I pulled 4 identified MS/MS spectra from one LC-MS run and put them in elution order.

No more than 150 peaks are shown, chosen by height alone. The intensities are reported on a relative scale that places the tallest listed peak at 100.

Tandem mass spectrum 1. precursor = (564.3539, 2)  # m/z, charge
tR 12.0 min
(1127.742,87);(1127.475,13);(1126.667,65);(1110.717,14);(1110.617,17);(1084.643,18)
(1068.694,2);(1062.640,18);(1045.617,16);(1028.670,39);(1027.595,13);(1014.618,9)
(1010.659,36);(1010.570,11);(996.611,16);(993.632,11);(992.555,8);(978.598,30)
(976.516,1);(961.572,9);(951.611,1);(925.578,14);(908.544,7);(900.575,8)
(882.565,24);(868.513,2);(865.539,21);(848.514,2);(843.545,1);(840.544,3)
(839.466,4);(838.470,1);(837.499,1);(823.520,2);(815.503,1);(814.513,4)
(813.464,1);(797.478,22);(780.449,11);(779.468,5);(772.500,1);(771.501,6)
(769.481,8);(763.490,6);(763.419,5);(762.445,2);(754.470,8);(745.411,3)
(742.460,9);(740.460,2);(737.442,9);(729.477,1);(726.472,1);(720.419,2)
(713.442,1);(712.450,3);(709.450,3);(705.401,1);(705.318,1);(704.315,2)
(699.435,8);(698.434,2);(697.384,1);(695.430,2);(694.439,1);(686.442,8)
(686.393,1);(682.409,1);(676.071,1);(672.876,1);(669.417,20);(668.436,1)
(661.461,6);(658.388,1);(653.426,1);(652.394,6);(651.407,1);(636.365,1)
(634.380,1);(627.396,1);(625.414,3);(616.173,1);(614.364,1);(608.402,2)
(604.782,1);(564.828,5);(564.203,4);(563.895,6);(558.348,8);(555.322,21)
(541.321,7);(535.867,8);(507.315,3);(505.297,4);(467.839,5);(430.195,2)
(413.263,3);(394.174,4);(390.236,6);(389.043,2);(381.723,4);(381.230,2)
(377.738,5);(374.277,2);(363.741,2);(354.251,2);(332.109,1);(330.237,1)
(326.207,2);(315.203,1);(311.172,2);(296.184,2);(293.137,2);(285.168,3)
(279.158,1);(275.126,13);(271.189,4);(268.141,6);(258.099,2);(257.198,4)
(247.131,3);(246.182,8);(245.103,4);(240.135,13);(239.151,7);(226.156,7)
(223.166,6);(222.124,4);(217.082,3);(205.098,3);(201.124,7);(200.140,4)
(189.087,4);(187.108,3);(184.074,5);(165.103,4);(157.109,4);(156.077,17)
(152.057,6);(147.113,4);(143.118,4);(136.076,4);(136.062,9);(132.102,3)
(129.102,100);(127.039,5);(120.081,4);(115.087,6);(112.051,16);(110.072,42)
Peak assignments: 132.102 -> y1 +L, 843.545 -> y7, 285.168 -> b2 +QR, 413.263 -> b3 +K, 541.321 -> b4 +Q, 669.417 -> b5 +K, 797.478 -> b6 +Q, 925.578 -> b7 +K, 996.611 -> b8 +A, 268.141 -> b2-NH3, 651.407 -> b5-H2O, 652.394 -> b5-NH3, 326.207 -> b5-H2O²⁺, 779.468 -> b6-H2O, 780.449 -> b6-NH3, 390.236 -> b6-H2O²⁺, 908.544 -> b7-NH3, 978.598 -> b8-H2O, 769.481 -> a6
Peptide call: QRKQKQKAL
Est. probability: 90%
Calculated monoisotopic mass: 1126.6935 Da | Bond coverage: 7 of 8 | From protein: Huntingtin-interacting protein 1-related protein (HIP1R, O75146)

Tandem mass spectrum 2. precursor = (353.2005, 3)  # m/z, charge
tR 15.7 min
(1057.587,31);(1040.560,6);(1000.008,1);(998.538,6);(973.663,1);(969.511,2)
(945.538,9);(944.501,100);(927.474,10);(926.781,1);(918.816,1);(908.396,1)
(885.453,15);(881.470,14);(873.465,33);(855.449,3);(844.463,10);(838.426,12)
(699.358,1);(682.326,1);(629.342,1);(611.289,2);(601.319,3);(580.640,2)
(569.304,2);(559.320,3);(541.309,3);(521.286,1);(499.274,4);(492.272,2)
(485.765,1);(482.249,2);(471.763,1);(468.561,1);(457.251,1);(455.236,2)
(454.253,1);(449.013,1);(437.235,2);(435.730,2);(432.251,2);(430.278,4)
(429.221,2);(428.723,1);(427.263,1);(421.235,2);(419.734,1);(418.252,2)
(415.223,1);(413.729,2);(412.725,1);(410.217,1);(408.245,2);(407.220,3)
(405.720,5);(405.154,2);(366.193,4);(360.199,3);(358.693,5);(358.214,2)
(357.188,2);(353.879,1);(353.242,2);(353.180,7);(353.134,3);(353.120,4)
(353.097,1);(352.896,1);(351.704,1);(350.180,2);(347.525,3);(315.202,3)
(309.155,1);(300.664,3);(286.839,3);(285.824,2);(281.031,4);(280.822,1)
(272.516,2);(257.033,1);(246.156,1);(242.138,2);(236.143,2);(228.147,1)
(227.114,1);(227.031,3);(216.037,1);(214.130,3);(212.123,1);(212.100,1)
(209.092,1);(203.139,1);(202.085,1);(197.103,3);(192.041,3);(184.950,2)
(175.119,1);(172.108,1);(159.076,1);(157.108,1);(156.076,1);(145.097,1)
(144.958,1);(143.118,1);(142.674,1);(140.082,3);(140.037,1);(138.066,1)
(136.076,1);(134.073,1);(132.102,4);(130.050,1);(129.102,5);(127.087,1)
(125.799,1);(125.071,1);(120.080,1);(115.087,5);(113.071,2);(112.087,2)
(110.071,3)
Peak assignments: 132.102 -> y1 +L, 203.139 -> y2 +A, 430.278 -> y4 +AR, 559.320 -> y5 +E, 358.214 -> y6²⁺ +R, 844.463 -> y7 +E, 214.130 -> b2 +GR, 499.274 -> b4 +ER, 699.358 -> b6 +EA, 350.180 -> b6²⁺, 855.449 -> b7 +R, 541.309 -> y5-H2O, 413.729 -> y7-H2O²⁺, 492.272 -> y8-NH3²⁺, 197.103 -> b2-NH3, 482.249 -> b4-NH3, 611.289 -> b5-NH3, 682.326 -> b6-NH3, 838.426 -> b7-NH3, 455.236 -> b8-NH3²⁺, 347.525 -> p-NH3³⁺, 1057.587 -> p, 112.087 -> Imm-R-NH3
Peptide call: GREREARAL
Est. probability: 99%
Calculated monoisotopic mass: 1056.5788 Da | Bond coverage: 7 of 8 | From protein: Myosin-14 (MYH14, Q7Z406)

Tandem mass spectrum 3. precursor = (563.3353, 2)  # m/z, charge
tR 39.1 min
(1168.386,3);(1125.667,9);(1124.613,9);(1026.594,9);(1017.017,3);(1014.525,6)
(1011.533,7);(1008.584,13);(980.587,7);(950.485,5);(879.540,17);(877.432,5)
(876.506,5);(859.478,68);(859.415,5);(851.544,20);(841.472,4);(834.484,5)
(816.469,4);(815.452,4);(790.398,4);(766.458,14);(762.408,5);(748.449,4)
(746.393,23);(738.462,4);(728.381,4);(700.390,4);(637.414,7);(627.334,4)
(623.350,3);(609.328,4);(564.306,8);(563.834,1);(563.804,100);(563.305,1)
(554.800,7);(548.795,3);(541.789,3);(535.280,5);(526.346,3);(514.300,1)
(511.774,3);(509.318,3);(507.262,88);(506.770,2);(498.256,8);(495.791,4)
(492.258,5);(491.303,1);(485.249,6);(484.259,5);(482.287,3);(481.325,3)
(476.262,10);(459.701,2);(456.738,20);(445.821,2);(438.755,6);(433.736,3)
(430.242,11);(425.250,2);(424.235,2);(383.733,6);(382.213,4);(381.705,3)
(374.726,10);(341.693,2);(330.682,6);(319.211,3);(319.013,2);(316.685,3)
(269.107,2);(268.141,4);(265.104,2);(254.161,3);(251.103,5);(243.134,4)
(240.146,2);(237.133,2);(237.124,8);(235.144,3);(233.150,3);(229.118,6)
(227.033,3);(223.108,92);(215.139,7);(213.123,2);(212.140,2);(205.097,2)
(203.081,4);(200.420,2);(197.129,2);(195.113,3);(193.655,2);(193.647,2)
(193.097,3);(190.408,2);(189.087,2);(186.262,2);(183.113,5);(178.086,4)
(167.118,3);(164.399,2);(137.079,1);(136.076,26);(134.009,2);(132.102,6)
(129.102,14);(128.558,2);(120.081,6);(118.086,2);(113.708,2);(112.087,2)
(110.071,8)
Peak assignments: 118.086 -> y1 +V, 268.141 -> b2 +(pyro)-QR, 509.318 -> b4 +KL, 637.414 -> b5 +K, 319.211 -> b5²⁺, 766.458 -> b6 +E, 383.733 -> b6²⁺, 879.540 -> b7 +L, 1008.584 -> b8 +E, 229.118 -> y2-H2O, 748.449 -> b6-H2O, 374.726 -> b6-H2O²⁺, 495.791 -> b8-H2O²⁺, 240.146 -> a2, 481.325 -> a4, 738.462 -> a6, 851.544 -> a7, 980.587 -> a8, 1125.667 -> p, 112.087 -> Imm-R-NH3
Peptide call: (pyro)-QRKLKELEV
Est. probability: 90%
Calculated monoisotopic mass: 1124.6554 Da | Bond coverage: 6 of 8 | From protein: Hsp90 co-chaperone Cdc37 (CDC37, Q16543)

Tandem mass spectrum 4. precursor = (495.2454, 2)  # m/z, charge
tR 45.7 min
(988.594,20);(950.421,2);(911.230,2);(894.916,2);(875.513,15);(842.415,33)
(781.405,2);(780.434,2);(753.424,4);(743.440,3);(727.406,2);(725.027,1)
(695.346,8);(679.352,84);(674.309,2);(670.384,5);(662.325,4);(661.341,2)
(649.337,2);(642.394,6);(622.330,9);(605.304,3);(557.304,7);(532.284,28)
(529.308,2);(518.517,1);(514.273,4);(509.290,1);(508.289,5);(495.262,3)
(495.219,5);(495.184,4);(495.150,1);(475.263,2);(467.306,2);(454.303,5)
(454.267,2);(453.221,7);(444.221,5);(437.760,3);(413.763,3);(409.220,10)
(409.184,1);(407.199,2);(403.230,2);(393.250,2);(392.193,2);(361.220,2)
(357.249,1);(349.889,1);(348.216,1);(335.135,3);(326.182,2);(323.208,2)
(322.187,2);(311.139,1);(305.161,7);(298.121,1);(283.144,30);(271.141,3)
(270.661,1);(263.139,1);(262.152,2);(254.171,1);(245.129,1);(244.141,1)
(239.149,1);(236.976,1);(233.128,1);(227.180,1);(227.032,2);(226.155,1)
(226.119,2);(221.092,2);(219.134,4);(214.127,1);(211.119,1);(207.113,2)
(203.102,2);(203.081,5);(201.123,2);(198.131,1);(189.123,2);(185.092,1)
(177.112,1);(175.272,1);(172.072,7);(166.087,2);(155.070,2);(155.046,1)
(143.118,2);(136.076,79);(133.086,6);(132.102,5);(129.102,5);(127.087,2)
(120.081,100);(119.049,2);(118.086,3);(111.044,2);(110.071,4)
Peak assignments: 166.087 -> y1 +F, 322.187 -> y2 +R, 409.220 -> y3 +S, 508.289 -> y4 +V, 622.330 -> y5 +N, 679.352 -> y6 +G, 842.415 -> y7 +Y, 311.139 -> b2 +FY, 305.161 -> y2-NH3, 392.193 -> y3-NH3, 605.304 -> y5-NH3, 661.341 -> y6-H2O, 662.325 -> y6-NH3, 283.144 -> a2, 172.072 -> int(GN), 221.092 -> int(YG), 244.141 -> int(SR), 271.141 -> int(GNV), 335.135 -> int(YGN), 120.081 -> Imm-F, 136.076 -> Imm-Y, 509.290 -> y4 M+1
Peptide call: FYGNVSRF
Est. probability: 99%
Calculated monoisotopic mass: 988.4767 Da | Bond coverage: 7 of 7 | From protein: Histone-lysine N-methyltransferase EHMT1 (EHMT1, Q9H9B1)

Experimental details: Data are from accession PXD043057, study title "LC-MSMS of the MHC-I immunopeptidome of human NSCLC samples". The biological material was derived from Homo sapiens. Frozen tumor tissue homogenized in CHAPS lysis buffer; MHC I complexes immunoprecipitated with W6/32 antibody beads, acid-eluted, peptides desalted on C18 stage tips; label-free nanoLC-MS/MS (C18, positive mode) on Q Exactive HF or Orbitrap Exploris 480. Sample details: material: lung tumor tissue; clinical group: non-small cell lung carcinoma; extract: MHC class I immunoprecipitation (W6/32), eluted peptides. No enzymatic digestion preceded the measurement of these peptides.